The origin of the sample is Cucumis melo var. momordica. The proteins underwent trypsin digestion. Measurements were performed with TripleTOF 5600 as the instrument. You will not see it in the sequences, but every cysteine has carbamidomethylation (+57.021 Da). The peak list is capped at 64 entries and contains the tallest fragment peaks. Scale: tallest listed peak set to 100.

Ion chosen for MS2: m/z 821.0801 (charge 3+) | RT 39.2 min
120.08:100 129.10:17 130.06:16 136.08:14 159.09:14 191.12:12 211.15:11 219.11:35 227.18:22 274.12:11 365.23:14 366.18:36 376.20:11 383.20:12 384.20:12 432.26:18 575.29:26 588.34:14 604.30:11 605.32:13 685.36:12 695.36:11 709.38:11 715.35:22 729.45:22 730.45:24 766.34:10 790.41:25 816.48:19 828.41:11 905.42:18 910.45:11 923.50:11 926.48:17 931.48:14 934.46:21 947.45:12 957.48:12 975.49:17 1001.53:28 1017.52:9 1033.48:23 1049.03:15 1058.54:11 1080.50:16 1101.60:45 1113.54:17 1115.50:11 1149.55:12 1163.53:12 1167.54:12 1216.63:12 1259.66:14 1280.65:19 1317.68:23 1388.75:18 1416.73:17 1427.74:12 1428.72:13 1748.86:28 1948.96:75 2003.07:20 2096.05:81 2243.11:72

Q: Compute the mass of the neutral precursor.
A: With 1.00728 as the proton mass, (m/z − 1.00728) × 3 = 2460.218 Da.

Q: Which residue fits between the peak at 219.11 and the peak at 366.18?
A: The two peaks differ by 147.07; this matches phenylalanine (F), residue mass 147.07.

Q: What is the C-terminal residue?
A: Residue: arginine (R).

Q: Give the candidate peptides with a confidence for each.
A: FAFFSLGRPEYLQDSDIVSNR (confidence 0.99)

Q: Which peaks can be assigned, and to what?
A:
- imm(F), 120.08
- imm(Y), 136.08
- a2, 191.12
- b2, 219.11
- b3, 366.18
- y3, 376.20
- y5, 588.34
- y6-H2O, 685.36
- b6-H2O, 695.36
- y7, 790.41
- y8, 905.42
- b8, 926.48
- y16(2+), 931.48
- y9, 1033.48
- y19-NH3(2+), 1113.54
- b12, 1428.72
- y15, 1748.86
- y17, 1948.96
- y18, 2096.05
- y19, 2243.11

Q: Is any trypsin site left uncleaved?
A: No.

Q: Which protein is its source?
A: ubiquitinyl hydrolase 1 (E5676_scaffold352G005040, A0A5D3DPA3), residues 1053 to 1073.